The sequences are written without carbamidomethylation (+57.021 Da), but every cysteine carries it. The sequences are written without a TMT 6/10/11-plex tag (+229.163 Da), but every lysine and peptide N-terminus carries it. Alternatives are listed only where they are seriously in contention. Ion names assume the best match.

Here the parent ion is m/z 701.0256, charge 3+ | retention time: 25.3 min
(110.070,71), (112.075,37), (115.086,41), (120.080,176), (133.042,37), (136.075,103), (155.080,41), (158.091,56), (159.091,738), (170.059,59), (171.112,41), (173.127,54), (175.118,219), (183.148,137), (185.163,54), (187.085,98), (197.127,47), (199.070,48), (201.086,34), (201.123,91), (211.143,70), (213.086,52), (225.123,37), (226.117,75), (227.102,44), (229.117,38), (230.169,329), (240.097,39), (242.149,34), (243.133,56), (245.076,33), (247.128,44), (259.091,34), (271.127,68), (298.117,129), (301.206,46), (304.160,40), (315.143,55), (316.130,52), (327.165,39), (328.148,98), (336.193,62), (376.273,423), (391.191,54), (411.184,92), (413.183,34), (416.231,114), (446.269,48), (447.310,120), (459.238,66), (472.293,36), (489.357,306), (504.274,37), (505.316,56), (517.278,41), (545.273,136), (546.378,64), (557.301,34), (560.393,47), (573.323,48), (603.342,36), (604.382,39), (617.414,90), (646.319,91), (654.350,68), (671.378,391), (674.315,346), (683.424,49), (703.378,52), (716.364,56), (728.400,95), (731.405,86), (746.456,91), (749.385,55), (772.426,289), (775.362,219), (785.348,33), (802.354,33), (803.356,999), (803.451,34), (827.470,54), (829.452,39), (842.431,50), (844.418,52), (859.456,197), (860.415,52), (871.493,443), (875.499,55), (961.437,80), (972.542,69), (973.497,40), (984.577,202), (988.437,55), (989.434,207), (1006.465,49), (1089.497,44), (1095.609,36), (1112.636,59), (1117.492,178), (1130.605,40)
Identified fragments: y1 +R at 175.118, y4 +TGL at 446.269, y6 +PQ at 671.378, y6++ at 336.193, y7 +T at 772.426, y8 +V at 871.493, y9 +I at 984.577, y10 +Q at 1112.636, b1 +A at 301.206, b2 +D at 416.231, b3 +E at 545.273, b4 +E at 674.315, b5 +E at 803.356, b6 +W at 989.434, b7 +Q at 1117.492, y1-NH3 at 158.091, y5-NH3 at 557.301, y6-NH3 at 654.350, y10-NH3 at 1095.609, b5-H2O at 785.348, a3 at 517.278, a4 at 646.319, a5 at 775.362, a6 at 961.437, a7 at 1089.497, internal GL at 171.112, internal VT-CO at 173.127, internal VT at 201.123, internal PQ at 226.117, internal QI at 242.149, internal DE at 245.076, internal EE at 259.091, internal WQ at 315.143, internal TPQ at 327.165, imm W at 159.091, whole tag at 230.169
Peptide: ADEEEWQIVTPQTGLR 99%
PTMs: only the fixed ones
Elemental formula: C89[13C]4H146N23[15N]O31
Monoisotopic mass: 2100.0690 Da
Matched intensity: 56%
Observed mass: 2100.055 Da

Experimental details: Proteins were subjected to digestion with trypsin. Tandem mass spectra were obtained by HCD.